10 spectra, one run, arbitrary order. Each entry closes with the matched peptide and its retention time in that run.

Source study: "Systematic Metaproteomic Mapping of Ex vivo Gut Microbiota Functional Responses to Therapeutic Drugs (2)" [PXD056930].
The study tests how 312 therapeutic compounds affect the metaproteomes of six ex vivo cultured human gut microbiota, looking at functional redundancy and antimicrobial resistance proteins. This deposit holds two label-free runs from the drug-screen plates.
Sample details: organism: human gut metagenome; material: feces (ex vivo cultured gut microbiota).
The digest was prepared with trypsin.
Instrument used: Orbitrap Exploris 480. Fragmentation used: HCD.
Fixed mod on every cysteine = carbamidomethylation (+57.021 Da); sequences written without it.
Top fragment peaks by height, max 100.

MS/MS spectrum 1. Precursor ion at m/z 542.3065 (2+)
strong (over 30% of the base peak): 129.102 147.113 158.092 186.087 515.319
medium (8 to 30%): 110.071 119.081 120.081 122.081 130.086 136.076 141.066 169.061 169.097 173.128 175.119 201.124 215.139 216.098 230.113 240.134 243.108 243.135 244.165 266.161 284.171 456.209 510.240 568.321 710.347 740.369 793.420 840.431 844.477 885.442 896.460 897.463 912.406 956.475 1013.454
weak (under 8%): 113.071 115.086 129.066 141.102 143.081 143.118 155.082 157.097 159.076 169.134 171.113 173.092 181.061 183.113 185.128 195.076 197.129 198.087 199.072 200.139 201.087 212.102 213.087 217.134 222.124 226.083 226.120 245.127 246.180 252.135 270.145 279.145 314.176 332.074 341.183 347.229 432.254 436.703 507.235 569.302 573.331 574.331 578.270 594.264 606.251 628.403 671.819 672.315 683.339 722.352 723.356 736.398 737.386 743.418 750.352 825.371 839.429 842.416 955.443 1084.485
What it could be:
  [Gln->pyro-Glu]-QKTDIPATVK: 99%
Identified fragments: 129.10 (y1-H2O), 147.11 (y1), 515.32 (y5), 240.13 (b2), 130.09 (y1-NH3), 456.21 (b4), 844.48 (y8), 246.18 (y2), 628.40 (y6), 222.12 (b2-H2O), 347.23 (y3), 737.39 (b7), 341.18 (b3)
Likely co-fragmented peptide: TQIEAATSDYDREK (3+), giving 230.11 (b2), 432.25 (y3), 710.35 (y5), 825.37 (y6), 912.41 (y7), 1013.45 (y8), 1084.49 (y9)
Eluted at 18.0 min

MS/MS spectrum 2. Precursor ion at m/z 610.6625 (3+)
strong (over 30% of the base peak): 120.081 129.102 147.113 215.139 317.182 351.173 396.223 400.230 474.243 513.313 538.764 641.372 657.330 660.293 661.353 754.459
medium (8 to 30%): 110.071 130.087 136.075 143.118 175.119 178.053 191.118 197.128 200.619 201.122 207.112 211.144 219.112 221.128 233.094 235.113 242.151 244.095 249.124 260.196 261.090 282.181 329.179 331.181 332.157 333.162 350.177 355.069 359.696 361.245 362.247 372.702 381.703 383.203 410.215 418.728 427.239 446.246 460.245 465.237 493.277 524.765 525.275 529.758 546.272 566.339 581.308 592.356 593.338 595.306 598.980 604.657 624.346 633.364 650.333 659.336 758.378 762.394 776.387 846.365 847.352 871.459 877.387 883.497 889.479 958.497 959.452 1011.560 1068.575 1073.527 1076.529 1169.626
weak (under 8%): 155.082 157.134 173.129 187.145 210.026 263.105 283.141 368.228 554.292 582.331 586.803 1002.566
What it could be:
  VGRNPHTGQEIQIPAGR: 99%
Identified fragments: 400.23 (y4), 538.76 (b10++), 129.10 (a2), 641.37 (y6), 661.35 (b6), 754.46 (y7), 474.24 (b9++), 513.31 (y5), 659.34 (b12++), 883.50 (y8), 110.07 (imm H), 175.12 (y1), 1068.58 (y10), 595.31 (b11++), 381.70 (b7++), 529.76 (b10-H2O++), 383.20 (y4-NH3), 427.24 (b4), 604.66 (parent-H2O+++), 282.18 (int. IPA), 331.18 (b6++), 624.35 (y6-NH3), 410.22 (b8++), 1169.63 (y11), 465.24 (b9-H2O++), 211.14 (int. IP), 200.62 (y4++), 242.15 (int. IQ), 1076.53 (b10), 650.33 (b12-H2O++), 1011.56 (y9), 762.39 (b7), 372.70 (b7-H2O++)
Eluted at 19.4 min

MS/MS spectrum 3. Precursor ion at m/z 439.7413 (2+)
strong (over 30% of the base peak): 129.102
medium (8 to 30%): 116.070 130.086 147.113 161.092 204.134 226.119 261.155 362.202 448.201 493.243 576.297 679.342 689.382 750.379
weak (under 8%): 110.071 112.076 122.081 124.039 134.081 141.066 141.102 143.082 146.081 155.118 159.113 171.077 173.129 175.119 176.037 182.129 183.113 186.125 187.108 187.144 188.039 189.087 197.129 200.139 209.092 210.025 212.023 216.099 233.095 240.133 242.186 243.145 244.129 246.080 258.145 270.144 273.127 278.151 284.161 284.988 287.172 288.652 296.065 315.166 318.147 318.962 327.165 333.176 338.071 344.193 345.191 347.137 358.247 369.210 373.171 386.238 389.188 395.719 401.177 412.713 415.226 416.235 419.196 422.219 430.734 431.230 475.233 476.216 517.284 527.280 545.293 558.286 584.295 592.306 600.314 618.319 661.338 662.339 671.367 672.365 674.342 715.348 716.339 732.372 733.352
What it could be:
  KASVMTNK: 99%
Identified fragments: 129.10 (y1-H2O), 750.38 (y7), 147.11 (y1), 679.34 (y6), 362.20 (y3), 130.09 (y1-NH3), 261.16 (y2), 493.24 (y4), 431.23 (parent-NH3++), 244.13 (y2-NH3), 183.11 (b2-NH3), 240.13 (int. ASV-H2O), 200.14 (b2), 258.15 (int. ASV), 732.37 (b7), 733.35 (y7-NH3), 592.31 (y5), 386.24 (b4), 182.13 (b2-H2O), 369.21 (b4-NH3), 287.17 (b3), 270.14 (b3-NH3), 243.15 (y2-H2O), 475.23 (y4-H2O), 517.28 (b5), 419.20 (int. SVMT), 661.34 (y6-H2O), 430.73 (parent-H2O++), 476.22 (y4-NH3), 347.14 (int. MTN), 715.35 (b7-NH3), 344.19 (y3-H2O), 618.32 (b6), 600.31 (b6-H2O), 358.25 (a4), 318.15 (int. SVM)
Eluted at 3.8 min

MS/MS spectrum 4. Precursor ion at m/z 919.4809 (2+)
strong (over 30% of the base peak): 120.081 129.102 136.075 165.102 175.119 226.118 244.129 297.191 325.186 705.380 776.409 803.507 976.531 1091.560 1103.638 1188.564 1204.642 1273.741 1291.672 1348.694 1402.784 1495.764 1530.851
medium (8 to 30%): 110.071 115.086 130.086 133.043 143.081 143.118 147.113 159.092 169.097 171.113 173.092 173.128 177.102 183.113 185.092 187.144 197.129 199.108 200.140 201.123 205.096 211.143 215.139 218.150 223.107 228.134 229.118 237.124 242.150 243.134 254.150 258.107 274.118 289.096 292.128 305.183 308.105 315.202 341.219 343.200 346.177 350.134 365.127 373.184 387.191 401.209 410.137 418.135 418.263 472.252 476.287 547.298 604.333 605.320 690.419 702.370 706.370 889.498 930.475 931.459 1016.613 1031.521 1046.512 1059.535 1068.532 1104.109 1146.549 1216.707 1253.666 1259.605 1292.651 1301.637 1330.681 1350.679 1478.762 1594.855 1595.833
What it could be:
  FCGAEGLSNVITLSTLR: 99%
Identified fragments: 120.08 (imm F), 1103.64 (y10), 1273.74 (y12), 1402.78 (y13), 175.12 (y1), 1530.85 (y15), 803.51 (y7), 365.13 (b3), 690.42 (y6), 1016.61 (y9), 308.11 (b2), 476.29 (y4), 289.10 (int. CGA), 1216.71 (y11), 258.11 (int. GAE), 418.14 (int. CGAE), 133.04 (imm C(cam))
Eluted at 49.9 min

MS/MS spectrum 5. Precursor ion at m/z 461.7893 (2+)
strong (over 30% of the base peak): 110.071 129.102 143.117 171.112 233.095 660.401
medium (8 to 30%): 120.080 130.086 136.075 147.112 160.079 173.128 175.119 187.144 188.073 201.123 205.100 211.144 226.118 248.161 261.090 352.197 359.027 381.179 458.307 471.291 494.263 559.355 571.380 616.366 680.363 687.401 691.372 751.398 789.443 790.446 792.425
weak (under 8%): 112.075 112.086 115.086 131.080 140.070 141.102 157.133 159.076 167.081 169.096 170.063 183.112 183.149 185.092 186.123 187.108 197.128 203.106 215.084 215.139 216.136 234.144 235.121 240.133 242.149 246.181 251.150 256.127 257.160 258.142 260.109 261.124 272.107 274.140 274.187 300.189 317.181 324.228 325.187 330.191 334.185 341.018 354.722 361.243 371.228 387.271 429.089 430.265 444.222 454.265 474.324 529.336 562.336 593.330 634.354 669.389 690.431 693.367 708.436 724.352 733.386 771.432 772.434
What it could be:
  TLHPLITK: 99%
Identified fragments: 110.07 (imm H), 129.10 (y1-H2O), 147.11 (y1), 187.14 (a2), 571.38 (y5), 130.09 (y1-NH3), 352.20 (b3), 248.16 (y2), 354.72 (y6++), 215.14 (b2), 361.24 (y3), 690.43 (y6-H2O), 562.34 (b5), 197.13 (b2-H2O), 708.44 (y6), 334.19 (b3-H2O), 474.32 (y4)
Likely co-fragmented peptide: AVASVLM[Oxidation]SK (2+), giving 171.11 (b2), 234.14 (y2), 242.15 (b3), 381.18 (y3), 494.26 (y4), 593.33 (y5), 680.36 (y6), 751.40 (y7)
Eluted at 17.6 min

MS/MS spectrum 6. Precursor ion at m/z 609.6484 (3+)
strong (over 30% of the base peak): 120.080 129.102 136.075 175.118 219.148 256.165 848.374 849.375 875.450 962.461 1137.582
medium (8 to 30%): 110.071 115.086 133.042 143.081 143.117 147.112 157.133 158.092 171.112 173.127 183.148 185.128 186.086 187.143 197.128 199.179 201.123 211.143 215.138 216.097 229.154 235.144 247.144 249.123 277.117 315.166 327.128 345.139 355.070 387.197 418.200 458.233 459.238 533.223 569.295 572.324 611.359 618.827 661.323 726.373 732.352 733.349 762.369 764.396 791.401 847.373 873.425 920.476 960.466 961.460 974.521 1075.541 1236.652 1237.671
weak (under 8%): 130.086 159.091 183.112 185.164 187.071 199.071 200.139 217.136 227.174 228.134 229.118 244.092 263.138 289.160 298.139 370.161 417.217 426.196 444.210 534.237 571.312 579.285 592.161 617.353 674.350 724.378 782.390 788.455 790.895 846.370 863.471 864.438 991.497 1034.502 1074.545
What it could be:
  VFESQVYVLTKDEGGR: 99%
Identified fragments: 120.08 (imm F), 219.15 (a2), 175.12 (y1), 136.08 (imm Y), 1137.58 (y10), 875.45 (y8), 762.37 (y7), 974.52 (y9), 247.14 (b2), 327.13 (int. ESQ-H2O), 418.20 (y4), 1236.65 (y11), 661.32 (y6), 726.37 (y13++), 533.22 (y5), 315.17 (int. SQV), 345.14 (int. ESQ), 618.83 (y11++), 158.09 (y1-NH3), 569.30 (y10++), 791.40 (y14++ 13C), 790.90 (y14++), 244.09 (int. EGG), 444.21 (int. ESQV), 289.16 (y3), 674.35 (y12-NH3++)
Eluted at 32.7 min

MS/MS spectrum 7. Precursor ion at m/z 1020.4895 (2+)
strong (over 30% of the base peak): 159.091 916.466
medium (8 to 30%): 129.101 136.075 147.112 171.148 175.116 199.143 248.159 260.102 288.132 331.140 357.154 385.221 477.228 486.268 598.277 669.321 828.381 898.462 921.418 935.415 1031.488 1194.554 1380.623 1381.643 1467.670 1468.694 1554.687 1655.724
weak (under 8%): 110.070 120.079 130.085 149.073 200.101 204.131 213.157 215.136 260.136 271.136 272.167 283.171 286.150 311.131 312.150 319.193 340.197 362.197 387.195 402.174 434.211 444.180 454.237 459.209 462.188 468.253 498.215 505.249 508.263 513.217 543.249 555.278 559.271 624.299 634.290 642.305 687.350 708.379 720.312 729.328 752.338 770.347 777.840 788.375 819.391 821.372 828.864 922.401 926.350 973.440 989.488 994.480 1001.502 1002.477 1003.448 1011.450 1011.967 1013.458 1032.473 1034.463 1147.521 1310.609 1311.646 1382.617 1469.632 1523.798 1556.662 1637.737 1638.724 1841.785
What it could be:
  VVWTSSWYDPGKEADATK: 99%
Identified fragments: 916.47 (y9), 159.09 (imm W), 1194.55 (y11), 129.10 (y1-H2O), 1031.49 (y10), 171.15 (a2), 199.14 (b2), 1554.69 (y14), 147.11 (y1), 385.22 (b3), 921.42 (y16++), 288.13 (int. WT), 1467.67 (y13), 1380.62 (y12), 248.16 (y2), 1655.72 (y15), 598.28 (int. PGKEAD), 828.38 (y15++), 136.08 (imm Y), 898.46 (y9-H2O), 486.27 (b4), 634.29 (y6), 319.19 (y3), 505.25 (y5), 130.09 (y1-NH3), 555.28 (b5-H2O), 777.84 (y14++), 260.14 (int. WT-CO), 1841.79 (y16), 1638.72 (y15-NH3), 1011.97 (parent-NH3++), 1637.74 (y15-H2O), 468.25 (b4-H2O)
Eluted at 36.8 min

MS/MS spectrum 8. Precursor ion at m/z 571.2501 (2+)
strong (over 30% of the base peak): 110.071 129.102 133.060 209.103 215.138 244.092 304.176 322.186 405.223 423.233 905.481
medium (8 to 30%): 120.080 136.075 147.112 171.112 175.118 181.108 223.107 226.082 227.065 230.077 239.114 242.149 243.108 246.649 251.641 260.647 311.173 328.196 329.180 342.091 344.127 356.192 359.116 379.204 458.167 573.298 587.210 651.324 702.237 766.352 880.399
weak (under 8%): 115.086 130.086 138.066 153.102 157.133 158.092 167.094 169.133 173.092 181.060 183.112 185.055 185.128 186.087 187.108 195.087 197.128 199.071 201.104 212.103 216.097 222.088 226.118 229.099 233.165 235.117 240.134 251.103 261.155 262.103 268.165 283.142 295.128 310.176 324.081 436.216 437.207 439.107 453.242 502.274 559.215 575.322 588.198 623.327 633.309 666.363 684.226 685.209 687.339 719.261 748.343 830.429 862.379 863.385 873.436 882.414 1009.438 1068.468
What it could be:
  HALTPMDNEN: 99%
Identified fragments: 133.06 (y1), 209.10 (b2), 423.23 (b4), 215.14 (int. LT), 405.22 (b4-H2O), 110.07 (imm H), 244.09 (y2-H2O), 322.19 (b3), 304.18 (b3-H2O), 766.35 (b7), 181.11 (a2), 344.13 (int. PMD), 651.32 (b6), 230.08 (int. DN), 880.40 (b8), 260.65 (b5++), 587.21 (int. PMDNE), 458.17 (int. PMDN), 251.64 (b5-H2O++), 359.12 (y3-NH3), 702.24 (y6-NH3), 197.13 (int. LT-H2O), 1009.44 (b9), 201.10 (int. PM-CO), 157.13 (int. AL-CO), 748.34 (b7-H2O), 862.38 (b8-H2O), 633.31 (b6-H2O), 719.26 (y6), 229.10 (int. PM), 262.10 (y2), 623.33 (a6), 502.27 (b5-H2O), 185.13 (int. AL)
Eluted at 15.4 min

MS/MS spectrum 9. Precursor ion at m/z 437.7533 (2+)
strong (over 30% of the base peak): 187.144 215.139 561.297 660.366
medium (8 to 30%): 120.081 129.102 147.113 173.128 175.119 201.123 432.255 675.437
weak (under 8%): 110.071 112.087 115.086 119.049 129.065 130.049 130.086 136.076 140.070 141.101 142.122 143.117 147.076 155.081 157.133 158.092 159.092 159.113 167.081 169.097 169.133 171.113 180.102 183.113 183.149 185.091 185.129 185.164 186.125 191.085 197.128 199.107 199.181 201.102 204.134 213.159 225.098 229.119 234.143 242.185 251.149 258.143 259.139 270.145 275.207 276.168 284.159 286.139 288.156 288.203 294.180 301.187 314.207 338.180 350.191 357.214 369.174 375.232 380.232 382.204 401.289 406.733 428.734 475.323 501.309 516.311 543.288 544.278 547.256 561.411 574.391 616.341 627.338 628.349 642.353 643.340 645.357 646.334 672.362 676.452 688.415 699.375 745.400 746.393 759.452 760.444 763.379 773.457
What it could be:
  TLVEGVTR: 99%
Identified fragments: 187.14 (a2), 660.37 (y6), 561.30 (y5), 215.14 (b2), 173.13 (int. VT-CO), 432.26 (y4), 175.12 (y1), 201.12 (int. VT), 185.16 (int. LV-CO), 259.14 (y2-NH3), 229.12 (int. VE), 543.29 (y5-H2O), 286.14 (int. VEG), 197.13 (b2-H2O), 773.46 (y7), 276.17 (y2), 158.09 (y1-NH3), 213.16 (int. LV), 375.23 (y3), 643.34 (y6-NH3), 112.09 (imm R-NH3), 258.14 (int. GVT), 314.21 (b3), 642.35 (y6-H2O), 183.11 (int. VT-H2O)
Eluted at 17.3 min

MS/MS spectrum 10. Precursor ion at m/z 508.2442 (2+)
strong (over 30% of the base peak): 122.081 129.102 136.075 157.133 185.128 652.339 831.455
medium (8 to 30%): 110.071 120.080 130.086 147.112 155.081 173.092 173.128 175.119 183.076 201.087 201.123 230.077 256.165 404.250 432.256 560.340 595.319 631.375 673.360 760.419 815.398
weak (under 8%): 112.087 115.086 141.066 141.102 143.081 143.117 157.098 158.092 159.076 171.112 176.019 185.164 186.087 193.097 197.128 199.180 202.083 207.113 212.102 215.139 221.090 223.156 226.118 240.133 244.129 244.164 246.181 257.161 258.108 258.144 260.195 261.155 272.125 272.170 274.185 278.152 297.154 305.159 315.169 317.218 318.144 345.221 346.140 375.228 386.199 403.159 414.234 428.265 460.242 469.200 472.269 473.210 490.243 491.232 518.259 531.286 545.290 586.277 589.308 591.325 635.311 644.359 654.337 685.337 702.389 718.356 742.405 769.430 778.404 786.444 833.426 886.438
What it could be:
  EAYGYGTVR: 99%
Identified fragments: 136.08 (imm Y), 652.34 (y6), 173.09 (a2), 175.12 (y1), 432.26 (y4), 201.09 (b2), 815.40 (y7), 595.32 (y5), 183.08 (b2-H2O), 346.14 (b3-H2O), 158.09 (y1-NH3), 403.16 (b4-H2O), 240.13 (int. GTV-H2O), 886.44 (y8), 257.16 (y2-NH3), 112.09 (imm R-NH3), 258.14 (int. GTV), 274.19 (y2), 375.23 (y3), 635.31 (y6-NH3)
Eluted at 18.4 min